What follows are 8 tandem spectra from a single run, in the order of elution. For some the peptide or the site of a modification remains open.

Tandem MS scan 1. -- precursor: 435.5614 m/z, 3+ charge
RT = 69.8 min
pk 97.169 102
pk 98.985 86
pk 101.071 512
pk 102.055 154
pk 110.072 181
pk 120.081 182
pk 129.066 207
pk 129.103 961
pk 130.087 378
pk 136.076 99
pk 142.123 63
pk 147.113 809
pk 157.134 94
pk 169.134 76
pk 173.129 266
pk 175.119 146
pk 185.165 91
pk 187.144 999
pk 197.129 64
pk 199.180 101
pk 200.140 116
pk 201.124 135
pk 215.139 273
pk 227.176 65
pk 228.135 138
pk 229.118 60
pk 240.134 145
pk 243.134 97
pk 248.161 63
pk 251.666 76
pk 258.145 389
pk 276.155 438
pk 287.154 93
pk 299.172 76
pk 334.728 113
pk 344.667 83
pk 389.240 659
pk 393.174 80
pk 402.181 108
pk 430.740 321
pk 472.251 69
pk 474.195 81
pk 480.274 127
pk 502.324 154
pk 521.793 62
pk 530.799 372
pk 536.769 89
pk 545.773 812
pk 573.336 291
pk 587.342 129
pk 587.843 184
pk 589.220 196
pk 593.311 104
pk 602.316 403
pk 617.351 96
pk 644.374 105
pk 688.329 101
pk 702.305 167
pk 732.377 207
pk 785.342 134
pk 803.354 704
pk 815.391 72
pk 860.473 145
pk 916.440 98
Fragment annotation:
147.11,y1
276.16,y2
389.24,y3
617.35,y5
732.38,y6
688.33,b6
916.44,b8
129.10,y1-H2O
130.09,y1-NH3
258.15,y2-H2O
101.07,immonium Q
102.06,immonium E
120.08,immonium F
Putative peptide: [Acetyl]-QFALADVELEK
Conf.: unlikely, 35%

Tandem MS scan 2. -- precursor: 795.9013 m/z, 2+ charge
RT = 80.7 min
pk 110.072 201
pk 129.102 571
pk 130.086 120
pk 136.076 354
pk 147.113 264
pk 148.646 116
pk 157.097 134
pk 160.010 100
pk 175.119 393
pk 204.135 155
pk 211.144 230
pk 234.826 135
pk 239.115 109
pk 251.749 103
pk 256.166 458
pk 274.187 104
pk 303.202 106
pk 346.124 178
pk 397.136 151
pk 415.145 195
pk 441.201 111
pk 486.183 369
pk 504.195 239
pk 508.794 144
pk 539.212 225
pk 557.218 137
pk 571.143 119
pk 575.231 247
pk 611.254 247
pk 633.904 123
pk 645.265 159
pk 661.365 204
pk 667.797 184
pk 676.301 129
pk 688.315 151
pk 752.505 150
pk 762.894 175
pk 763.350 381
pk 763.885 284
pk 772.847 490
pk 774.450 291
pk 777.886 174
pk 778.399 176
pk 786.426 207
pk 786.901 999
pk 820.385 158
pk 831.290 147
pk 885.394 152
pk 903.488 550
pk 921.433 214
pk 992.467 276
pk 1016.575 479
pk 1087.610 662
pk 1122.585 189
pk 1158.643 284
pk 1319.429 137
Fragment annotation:
175.12,y1
661.37,y5
774.45,y6
903.49,y7
1016.58,y8
508.79,y8++
1087.61,y9
1158.64,y10
346.12,b3
504.20,b5
575.23,b6
688.32,b7
415.15,b4-H2O
486.18,b5-H2O
557.22,b6-H2O
786.90,precursor-H2O++
256.17,AAI internal
Putative peptide: [Acetyl]-ESSSAAIEITQKER
Conf.: likely, 65%

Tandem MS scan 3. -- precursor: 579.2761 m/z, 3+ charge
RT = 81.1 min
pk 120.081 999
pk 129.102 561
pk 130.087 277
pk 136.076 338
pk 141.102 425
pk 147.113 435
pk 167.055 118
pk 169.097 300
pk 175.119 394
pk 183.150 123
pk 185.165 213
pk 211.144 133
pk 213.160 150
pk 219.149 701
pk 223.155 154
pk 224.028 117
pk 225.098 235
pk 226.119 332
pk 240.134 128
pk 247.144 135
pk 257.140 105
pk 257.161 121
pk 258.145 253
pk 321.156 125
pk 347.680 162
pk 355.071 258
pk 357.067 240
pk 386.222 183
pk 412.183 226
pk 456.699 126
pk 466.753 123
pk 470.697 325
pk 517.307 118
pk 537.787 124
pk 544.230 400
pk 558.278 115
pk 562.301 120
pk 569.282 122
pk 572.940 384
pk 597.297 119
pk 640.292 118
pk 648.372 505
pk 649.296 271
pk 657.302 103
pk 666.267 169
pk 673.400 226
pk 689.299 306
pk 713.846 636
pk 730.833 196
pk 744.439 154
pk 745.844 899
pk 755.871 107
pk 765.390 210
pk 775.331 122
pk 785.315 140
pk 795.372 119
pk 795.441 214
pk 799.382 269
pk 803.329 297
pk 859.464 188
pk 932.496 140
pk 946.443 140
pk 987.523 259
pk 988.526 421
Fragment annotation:
147.11,y1
648.37,y5
795.44,y6
932.50,y7
466.75,y7++
755.87,y12++
799.38,y13++
225.10,b2
666.27,b6
803.33,b7
470.70,b8++
544.23,b9++
649.30,b11++
730.83,b12++
129.10,y1-H2O
130.09,y1-NH3
257.16,y2-H2O
258.15,y2-NH3
785.32,b7-H2O
640.29,b11-H2O++
775.33,a7
572.94,precursor-H2O+++
120.08,immonium F
136.08,immonium Y
Putative peptide: HSGGC[Nethylmaleimide]VHHFPLYQK as its M+1 isotope
Conf.: confident, 99%
Modifications: N-ethylmaleimide on C5
Chemical formula: C79H111N23O20S

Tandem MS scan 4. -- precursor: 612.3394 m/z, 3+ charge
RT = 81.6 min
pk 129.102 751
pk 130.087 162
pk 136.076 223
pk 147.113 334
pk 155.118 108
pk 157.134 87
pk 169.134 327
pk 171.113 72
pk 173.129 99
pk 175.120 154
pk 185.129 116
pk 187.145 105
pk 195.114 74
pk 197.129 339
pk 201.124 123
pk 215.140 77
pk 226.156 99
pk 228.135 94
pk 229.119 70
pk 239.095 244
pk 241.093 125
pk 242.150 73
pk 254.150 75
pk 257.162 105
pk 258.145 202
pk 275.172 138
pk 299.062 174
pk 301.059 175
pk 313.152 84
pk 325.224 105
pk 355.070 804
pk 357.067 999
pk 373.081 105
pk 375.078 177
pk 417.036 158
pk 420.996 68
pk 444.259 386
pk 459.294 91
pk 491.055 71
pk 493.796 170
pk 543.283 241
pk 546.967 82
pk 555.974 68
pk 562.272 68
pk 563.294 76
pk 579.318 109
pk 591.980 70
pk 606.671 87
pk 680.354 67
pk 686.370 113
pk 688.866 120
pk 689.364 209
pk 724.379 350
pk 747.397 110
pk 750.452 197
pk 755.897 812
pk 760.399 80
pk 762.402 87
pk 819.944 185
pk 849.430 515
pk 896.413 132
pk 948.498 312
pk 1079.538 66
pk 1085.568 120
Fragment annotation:
147.11,y1
275.17,y2
459.29,y4
762.40,y7
849.43,y8
948.50,y9
1085.57,y10
543.28,y10++
755.90,y14++
819.94,y15++
546.97,y15+++
197.13,b2
325.22,b3
750.45,b7
444.26,b8++
493.80,b9++
688.87,b13++
724.38,b14++
129.10,y1-H2O
130.09,y1-NH3
257.16,y2-H2O
258.15,y2-NH3
680.35,b13-NH3++
169.13,a2
606.67,precursor-NH3+++
157.13,AI-CO internal
185.13,AI internal
187.15,TI-CO internal
215.14,TI internal
226.16,KP internal
242.15,IQ internal
313.15,PNT internal
563.29,PNTIH internal
Putative peptide: [Delta:H(2)C(2)]-VAKPNTIHVSSSEAIQK
Conf.: likely, 75%

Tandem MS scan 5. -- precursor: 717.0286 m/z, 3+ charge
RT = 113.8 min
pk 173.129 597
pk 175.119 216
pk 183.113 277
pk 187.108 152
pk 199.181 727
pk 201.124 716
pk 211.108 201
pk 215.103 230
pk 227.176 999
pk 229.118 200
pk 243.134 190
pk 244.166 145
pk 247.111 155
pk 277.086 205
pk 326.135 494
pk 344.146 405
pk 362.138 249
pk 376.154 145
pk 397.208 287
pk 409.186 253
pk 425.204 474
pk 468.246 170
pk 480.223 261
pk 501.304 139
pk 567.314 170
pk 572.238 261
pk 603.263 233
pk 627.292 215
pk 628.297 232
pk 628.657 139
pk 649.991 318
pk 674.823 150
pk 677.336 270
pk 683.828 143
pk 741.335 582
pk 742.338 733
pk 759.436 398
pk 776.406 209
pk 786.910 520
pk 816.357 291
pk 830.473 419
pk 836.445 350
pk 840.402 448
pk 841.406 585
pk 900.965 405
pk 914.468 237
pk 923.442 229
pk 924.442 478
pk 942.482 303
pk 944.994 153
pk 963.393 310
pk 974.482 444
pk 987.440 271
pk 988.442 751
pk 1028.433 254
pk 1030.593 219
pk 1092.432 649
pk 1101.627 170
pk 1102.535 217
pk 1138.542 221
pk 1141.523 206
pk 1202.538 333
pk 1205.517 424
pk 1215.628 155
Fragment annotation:
501.30,y4
786.91,y14++
836.45,y15++
900.97,y16++
974.48,y17++
649.99,y17+++
201.12,b2
942.48,y17-CH4SO++
183.11,b2-H2O
173.13,a2
Putative peptide: SLM[Oxidation]EVDLDESIKEAAPEKK as its M+1 isotope
Conf.: likely, 75%

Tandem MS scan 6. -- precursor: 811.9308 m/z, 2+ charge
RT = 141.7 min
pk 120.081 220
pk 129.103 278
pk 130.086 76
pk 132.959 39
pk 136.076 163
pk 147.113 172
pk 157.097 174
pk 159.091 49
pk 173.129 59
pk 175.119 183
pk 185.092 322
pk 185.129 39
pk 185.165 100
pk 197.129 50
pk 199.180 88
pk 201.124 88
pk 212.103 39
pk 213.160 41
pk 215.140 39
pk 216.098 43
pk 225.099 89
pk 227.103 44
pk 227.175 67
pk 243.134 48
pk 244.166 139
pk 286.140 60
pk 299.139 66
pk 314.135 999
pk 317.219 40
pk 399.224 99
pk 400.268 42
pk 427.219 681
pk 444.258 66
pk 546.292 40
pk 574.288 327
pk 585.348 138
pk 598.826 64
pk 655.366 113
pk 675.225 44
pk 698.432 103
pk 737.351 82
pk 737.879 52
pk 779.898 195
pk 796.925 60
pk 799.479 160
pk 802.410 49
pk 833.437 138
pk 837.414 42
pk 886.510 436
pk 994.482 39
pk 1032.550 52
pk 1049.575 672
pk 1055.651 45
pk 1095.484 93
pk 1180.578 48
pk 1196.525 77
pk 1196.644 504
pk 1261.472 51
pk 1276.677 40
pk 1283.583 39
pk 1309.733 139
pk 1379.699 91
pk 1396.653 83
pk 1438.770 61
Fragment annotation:
147.11,y1
244.17,y2
400.27,y3
585.35,y5
698.43,y6
799.48,y7
886.51,y8
1049.58,y9
1196.64,y10
598.83,y10++
1309.73,y11
655.37,y11++
1438.77,y12
185.09,b2
314.14,b3
427.22,b4
574.29,b5
737.35,b6
1379.70,b12
129.10,y1-H2O
130.09,y1-NH3
1032.55,y9-NH3
157.10,a2
286.14,a3
399.22,a4
546.29,a5
197.13,TI-H2O internal
215.14,TI internal
243.13,EL internal
120.08,immonium F
136.08,immonium Y
Putative peptide: [Delta:H(2)C(2)]-SAELFYSTINARPK
Conf.: probable, 90%
Modifications: an acetaldehyde adduct on the N-terminus
Error: +0.4 ppm
Protein's organism: Drosophila melanogaster

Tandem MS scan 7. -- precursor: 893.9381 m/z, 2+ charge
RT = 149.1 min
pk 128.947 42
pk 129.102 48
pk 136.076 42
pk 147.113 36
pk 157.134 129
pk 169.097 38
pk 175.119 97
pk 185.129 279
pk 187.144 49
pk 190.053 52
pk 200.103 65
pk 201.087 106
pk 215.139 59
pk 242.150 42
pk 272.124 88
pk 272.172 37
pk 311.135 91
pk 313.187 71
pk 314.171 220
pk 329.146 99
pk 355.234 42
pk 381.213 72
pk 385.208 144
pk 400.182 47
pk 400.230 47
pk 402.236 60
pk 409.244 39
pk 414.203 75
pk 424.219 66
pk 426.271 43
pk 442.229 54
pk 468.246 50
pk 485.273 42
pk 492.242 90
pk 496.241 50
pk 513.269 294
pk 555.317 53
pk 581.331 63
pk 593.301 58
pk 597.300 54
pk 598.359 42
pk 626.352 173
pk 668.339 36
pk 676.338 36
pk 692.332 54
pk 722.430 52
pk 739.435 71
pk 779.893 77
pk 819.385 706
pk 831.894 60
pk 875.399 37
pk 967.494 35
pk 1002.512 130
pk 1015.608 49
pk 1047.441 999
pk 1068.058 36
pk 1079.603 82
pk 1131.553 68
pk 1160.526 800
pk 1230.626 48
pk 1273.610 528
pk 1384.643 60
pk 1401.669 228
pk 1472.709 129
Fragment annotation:
175.12,y1
492.24,y4
819.39,y7
1047.44,y8
1160.53,y9
1273.61,y10
1401.67,y11
1472.71,y12
185.13,b2
314.17,b3
385.21,b4
513.27,b5
626.35,b6
739.44,b7
967.49,b8
1384.64,y11-NH3
692.33,y11-H2O++
496.24,b5-NH3
157.13,a2
485.27,a5
598.36,a6
200.10,AQ internal
201.09,AE internal
242.15,QL internal
272.12,AEA internal
311.14,EAQ-H2O internal
313.19,AQL internal
329.15,EAQ internal
355.23,QLL internal
400.18,AEAQ internal
426.27,AQLL internal
442.23,EAQL internal
Putative peptide: LAEAQLLC[Nethylmaleimide]PTESTER as its M+1 isotope
Conf.: confident, 99%
Modifications: N-ethylmaleimide on C8
Chemical formula: C75H124N20O28S

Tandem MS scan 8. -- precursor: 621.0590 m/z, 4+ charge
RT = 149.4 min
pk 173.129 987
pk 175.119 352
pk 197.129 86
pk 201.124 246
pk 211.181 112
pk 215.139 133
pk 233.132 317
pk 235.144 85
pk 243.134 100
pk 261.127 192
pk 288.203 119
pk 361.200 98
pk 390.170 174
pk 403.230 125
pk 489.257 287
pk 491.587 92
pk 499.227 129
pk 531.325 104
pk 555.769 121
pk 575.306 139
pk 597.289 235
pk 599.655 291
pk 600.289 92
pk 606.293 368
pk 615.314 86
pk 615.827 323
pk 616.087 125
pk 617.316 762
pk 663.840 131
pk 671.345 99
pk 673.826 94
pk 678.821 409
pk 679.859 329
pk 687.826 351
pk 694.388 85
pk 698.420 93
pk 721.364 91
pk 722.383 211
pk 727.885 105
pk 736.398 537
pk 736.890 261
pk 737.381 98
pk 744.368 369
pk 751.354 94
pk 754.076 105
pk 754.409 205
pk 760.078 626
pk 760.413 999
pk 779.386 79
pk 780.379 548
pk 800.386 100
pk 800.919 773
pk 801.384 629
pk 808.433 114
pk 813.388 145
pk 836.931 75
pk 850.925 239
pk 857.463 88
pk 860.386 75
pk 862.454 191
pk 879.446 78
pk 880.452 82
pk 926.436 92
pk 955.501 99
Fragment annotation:
175.12,y1
361.20,y2
489.26,y3
617.32,y4
780.38,y5
879.45,y6
860.39,b7
499.23,b8++
555.77,b9++
606.29,b10++
687.83,b11++
744.37,b12++
801.38,b13++
850.93,b14++
600.29,y4-NH3
597.29,b10-H2O++
678.82,b11-H2O++
880.45,y6 iso1
Putative peptide: FQRPESDHLTYLNVYQQWR as its M+1 isotope
Conf.: confident, 99%
Modifications: none
Chemical formula: C113H162N32O32
Protein's organism: Drosophila melanogaster

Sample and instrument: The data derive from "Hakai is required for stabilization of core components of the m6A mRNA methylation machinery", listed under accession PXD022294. The origin of the sample is Drosophila melanogaster. Experimental condition: strain: S2R+; material: cells; genotype: control knockdown (lacZ dsRNA). The sample was digested using trypsin. The instrument was Q Exactive Plus, and the fragmentation method was HCD.